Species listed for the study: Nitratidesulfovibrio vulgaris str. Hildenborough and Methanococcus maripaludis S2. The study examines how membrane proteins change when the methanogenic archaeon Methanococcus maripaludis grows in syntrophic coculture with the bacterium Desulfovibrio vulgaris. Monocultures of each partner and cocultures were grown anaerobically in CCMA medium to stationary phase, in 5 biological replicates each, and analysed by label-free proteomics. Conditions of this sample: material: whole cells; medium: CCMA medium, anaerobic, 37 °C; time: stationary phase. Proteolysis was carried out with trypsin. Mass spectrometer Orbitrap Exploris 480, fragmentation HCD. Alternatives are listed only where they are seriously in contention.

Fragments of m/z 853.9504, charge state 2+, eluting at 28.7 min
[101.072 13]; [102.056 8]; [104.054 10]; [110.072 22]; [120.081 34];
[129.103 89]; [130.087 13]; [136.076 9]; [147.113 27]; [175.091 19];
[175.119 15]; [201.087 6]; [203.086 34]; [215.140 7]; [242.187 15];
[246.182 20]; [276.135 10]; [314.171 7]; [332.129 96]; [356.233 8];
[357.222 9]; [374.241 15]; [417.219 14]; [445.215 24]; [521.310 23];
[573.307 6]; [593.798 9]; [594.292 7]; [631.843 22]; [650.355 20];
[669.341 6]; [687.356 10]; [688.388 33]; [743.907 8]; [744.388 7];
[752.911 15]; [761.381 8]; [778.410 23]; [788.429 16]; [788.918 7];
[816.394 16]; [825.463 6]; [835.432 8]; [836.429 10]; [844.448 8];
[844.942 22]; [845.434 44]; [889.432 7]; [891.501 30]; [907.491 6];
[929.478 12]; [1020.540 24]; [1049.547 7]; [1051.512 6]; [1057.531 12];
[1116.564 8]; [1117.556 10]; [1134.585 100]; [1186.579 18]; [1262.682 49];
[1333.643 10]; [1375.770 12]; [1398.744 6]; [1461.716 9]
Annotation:
* 147.113 = y1
* 246.182 = y2
* 374.241 = y3
* 521.310 = y4
* 650.355 = y5
* 778.410 = y6
* 891.501 = y7
* 1020.540 = y8
* 1134.585 = y9
* 1262.682 = y10
* 631.843 = y10²⁺
* 1375.770 = y11
* 688.388 = y11²⁺
* 752.911 = y12²⁺
* 788.429 = y13²⁺
* 203.086 = b2
* 332.129 = b3
* 445.215 = b4
* 573.307 = b5
* 687.356 = b6
* 816.394 = b7
* 929.478 = b8
* 1057.531 = b9
* 1186.579 = b10
* 593.798 = b10²⁺
* 1333.643 = b11
* 1461.716 = b12
* 129.103 = y1-H2O
* 130.087 = y1-NH3
* 356.233 = y3-H2O
* 761.381 = y6-NH3
* 1116.564 = y9-H2O
* 1117.556 = y9-NH3
* 743.907 = y12-H2O²⁺
* 744.388 = y12-NH3²⁺
* 669.341 = b6-H2O
* 175.091 = a2
* 417.219 = a4
* 844.942 = parent-H2O²⁺
* 845.434 = parent-NH3²⁺
* 201.087 = int. AE
* 242.187 = int. LK
* 276.135 = int. FQ
* 314.171 = int. AEL
* 101.072 = Imm-Q
* 102.056 = Imm-E
* 104.054 = Imm-M
* 120.081 = Imm-F
Top hit: MAELKNELQEFQVK (confidence 99%)
Monoisotopic mass: 1705.8709 Da
Mass error: +9.0 ppm
Explained intensity: 88%
Bonds covered: 13 of 13
From protein: Conserved hypothetical archaeal protein (MMP1030, Q6LYG1)
Location: 54-67
Organism: Methanococcus maripaludis
Precursor neutral mass: 1705.886 Da
Order not shown by the fragments: none